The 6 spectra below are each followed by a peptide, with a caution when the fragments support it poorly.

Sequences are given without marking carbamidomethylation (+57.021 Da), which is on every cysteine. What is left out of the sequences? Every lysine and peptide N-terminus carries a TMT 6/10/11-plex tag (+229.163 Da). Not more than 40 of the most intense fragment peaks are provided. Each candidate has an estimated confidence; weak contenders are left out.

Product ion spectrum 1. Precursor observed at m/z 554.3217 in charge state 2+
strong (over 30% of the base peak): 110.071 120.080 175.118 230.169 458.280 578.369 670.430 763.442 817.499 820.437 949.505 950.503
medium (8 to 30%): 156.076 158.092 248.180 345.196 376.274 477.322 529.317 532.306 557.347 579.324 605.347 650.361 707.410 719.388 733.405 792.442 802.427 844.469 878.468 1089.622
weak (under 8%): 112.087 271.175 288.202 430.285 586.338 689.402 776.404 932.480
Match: DIFNTLR (90%)
Calculated mass: 1106.6287 Da
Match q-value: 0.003
Matched peaks: immonium R-NH3 = 112.087, immonium F = 120.080, y1-NH3 = 158.092, y1 = 175.118, tag ion = 230.169, y2-NH3 = 271.175, y2 = 288.202, b1 = 345.196, a2 = 430.285, b2 = 458.280, b3 = 605.347, y5 = 650.361, b4 = 719.388, y6 = 763.442, a5 = 792.442, b5-H2O = 802.427, b5 = 820.437

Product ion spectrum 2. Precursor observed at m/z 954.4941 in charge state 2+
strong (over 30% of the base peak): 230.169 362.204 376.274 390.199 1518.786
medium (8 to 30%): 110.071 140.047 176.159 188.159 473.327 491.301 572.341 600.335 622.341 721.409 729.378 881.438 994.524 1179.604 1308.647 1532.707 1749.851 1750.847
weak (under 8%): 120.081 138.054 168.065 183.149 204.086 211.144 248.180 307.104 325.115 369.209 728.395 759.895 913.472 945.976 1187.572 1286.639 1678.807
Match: not identified

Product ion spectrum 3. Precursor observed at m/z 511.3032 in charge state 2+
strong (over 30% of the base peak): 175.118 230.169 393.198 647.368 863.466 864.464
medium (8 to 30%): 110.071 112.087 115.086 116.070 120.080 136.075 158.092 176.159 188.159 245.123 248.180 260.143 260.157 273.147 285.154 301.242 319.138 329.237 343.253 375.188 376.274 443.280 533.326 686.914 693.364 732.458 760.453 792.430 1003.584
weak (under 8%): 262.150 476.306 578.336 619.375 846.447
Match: VFGNLSR (90%)
Calculated mass: 1020.5919 Da
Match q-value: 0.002
Matched peaks: immonium R-NH3 = 112.087, immonium F = 120.080, y1-NH3 = 158.092, y1 = 175.118, tag ion = 230.169, y2-NH3 = 245.123, y2 = 262.150, internal GNL = 285.154, a1 = 301.242, internal FGN = 319.138, b1 = 329.237, b2 = 476.306, b3 = 533.326, a4 = 619.375, b4 = 647.368, y6 = 693.364, a5 = 732.458, b5 = 760.453

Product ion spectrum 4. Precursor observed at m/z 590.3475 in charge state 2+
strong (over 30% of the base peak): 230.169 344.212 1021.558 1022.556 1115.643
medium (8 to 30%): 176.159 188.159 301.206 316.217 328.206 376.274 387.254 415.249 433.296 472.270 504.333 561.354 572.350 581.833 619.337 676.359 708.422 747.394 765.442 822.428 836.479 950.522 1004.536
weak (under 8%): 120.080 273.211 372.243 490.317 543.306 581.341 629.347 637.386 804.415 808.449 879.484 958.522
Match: NAGFGAGK (98%)
Calculated mass: 1178.6814 Da
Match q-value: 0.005
Matched peaks: immonium F = 120.080, tag ion = 230.169, a1 = 316.217, b1 = 344.212, y1 = 376.274, a2 = 387.254, b2 = 415.249, y2 = 433.296, b3 = 472.270, y3 = 504.333, y4 = 561.354, prec-H2O^2 = 581.341, prec-NH3^2 = 581.833, b4 = 619.337, b5 = 676.359, y5 = 708.422, b6 = 747.394, y6 = 765.442, b7 = 804.415, y7 = 836.479

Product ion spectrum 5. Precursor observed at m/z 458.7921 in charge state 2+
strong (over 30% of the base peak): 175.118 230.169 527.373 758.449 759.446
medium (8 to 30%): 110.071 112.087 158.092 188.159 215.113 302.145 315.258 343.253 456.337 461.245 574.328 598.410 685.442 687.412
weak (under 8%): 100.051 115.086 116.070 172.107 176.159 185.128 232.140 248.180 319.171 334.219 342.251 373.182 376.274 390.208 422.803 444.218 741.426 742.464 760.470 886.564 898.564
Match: LLAASGR (95%)
Calculated mass: 915.5705 Da
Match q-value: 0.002
Matched peaks: immonium R-NH3 = 112.087, y1-NH3 = 158.092, y1 = 175.118, internal LA = 185.128, y2-NH3 = 215.113, tag ion = 230.169, y2 = 232.140, y3-NH3 = 302.145, a1 = 315.258, y3 = 319.171, b1 = 343.253, y4-NH3 = 373.182, y4 = 390.208, y5-NH3 = 444.218, b2 = 456.337, y5 = 461.245, b3 = 527.373, y6 = 574.328, b4 = 598.410, b5 = 685.442, b6 = 742.464

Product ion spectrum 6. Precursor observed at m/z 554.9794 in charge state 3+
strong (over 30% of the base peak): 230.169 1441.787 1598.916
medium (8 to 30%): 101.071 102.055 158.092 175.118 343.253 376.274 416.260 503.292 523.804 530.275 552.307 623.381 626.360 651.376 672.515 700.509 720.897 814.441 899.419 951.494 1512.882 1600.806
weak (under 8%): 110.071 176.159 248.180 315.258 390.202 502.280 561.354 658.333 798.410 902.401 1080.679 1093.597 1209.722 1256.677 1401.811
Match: LKPAM[+15.9949]EEQSR (40%) or something else (60%)
Matched peaks: immonium Q = 101.071, immonium E = 102.055, y1-NH3 = 158.092, y1 = 175.118, tag ion = 230.169, a1 = 315.258, b1 = 343.253, y3 = 390.202, a2 = 672.515, b2 = 700.509, y8-CH4SO = 899.419, b6-CH4SO = 1080.679, b7-CH4SO = 1209.722, b7-NH3 = 1256.677

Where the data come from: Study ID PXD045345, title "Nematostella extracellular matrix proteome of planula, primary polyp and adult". Sample: Nematostella vectensis. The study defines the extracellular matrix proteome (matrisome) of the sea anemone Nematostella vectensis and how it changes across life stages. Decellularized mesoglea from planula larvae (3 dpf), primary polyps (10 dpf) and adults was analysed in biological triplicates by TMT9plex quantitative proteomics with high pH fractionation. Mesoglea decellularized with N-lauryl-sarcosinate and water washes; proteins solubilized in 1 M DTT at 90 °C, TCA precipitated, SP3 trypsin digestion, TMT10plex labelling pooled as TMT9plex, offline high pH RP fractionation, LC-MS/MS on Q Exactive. Digest: trypsin. The mass spectrometer was Q Exactive.